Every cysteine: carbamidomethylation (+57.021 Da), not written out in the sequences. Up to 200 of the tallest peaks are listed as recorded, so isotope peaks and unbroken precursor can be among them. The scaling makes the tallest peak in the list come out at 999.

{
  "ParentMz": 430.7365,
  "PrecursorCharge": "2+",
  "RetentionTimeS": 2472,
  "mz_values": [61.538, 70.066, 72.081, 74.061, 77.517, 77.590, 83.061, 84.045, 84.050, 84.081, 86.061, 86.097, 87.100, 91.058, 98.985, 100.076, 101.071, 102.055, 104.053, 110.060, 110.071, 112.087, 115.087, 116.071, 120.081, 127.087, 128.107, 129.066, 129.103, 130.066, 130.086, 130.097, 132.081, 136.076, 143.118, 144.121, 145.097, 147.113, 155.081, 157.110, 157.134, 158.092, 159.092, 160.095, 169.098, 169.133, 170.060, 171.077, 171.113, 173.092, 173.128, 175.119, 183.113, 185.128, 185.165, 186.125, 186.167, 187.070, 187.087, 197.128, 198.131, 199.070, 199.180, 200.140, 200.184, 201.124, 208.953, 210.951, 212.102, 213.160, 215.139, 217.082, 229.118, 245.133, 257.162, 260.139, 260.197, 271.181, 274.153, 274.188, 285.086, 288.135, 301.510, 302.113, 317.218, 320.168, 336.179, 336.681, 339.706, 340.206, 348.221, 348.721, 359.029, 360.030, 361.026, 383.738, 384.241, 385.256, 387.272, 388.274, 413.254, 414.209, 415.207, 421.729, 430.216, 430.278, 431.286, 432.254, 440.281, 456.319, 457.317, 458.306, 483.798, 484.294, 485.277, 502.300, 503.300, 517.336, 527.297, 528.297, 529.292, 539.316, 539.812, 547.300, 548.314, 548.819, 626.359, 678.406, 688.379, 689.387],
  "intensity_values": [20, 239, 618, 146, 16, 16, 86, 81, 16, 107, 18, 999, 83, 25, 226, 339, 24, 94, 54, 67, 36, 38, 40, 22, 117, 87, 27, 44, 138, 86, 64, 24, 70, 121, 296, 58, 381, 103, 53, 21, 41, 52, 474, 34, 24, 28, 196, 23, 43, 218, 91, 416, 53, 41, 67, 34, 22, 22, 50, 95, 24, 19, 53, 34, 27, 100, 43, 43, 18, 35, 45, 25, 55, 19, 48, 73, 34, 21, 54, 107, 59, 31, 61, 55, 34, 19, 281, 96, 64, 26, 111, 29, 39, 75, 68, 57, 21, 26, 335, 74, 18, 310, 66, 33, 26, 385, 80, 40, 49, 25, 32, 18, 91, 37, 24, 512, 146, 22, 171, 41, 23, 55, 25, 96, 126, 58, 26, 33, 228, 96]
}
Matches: {"ATWDLVR": 0.98}
PTMs: none
Elemental formula: C39H61N11O11
Calculated monoisotopic mass: 859.4552 Da
Precursor error: +3.8 ppm
Explained intensity: 48%
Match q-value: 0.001
Protein match: ABC transporter ATP-binding protein (OGH68_08335, A0ABY6I3D5)
Position in protein: 170-176
Observed mass: 859.458 Da
Residues the ladder does not order: A1-T2
Peak assignments: 86.097 = imm L/I, 72.081 = imm V, 502.300 = y4+, 159.092 = imm W, 175.119 = y1+, 145.097 = a2+, 387.272 = y3+, 336.179 = y5-NH3++, 688.379 = y5+, 173.092 = b2+, 503.300 = y4+ M+1, 74.061 = imm T, 274.188 = y2+, 201.124 = int(DL-CO), 336.681 = y5-NH3++ M+1, 689.387 = y5+ M+1, 87.100 = imm L/I M+1, 388.274 = y3+ M+1, 260.139 = int(TW-CO), 185.165 = int(LV-CO), 302.113 = int(WD), 229.118 = int(DL), 155.081 = b2-H2O+, 158.092 = y1-NH3+, 257.162 = y2-NH3+, 112.087 = imm R-NH3, 213.160 = int(LV), 160.095 = imm W M+1, 421.729 = precursor-H2O++, 288.135 = int(TW), 485.277 = y4-NH3+, 186.167 = int(LV-CO) M+1, 157.110 = y1-H2O+

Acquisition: Taxon: Streptomyces peucetius subsp. caesius. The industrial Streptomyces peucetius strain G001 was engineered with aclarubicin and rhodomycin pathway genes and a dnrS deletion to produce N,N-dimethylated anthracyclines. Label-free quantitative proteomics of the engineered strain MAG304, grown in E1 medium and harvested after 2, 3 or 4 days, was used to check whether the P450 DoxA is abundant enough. enzyme=trypsin. Instrument used: Q Exactive HF. Fragmentation used: HCD.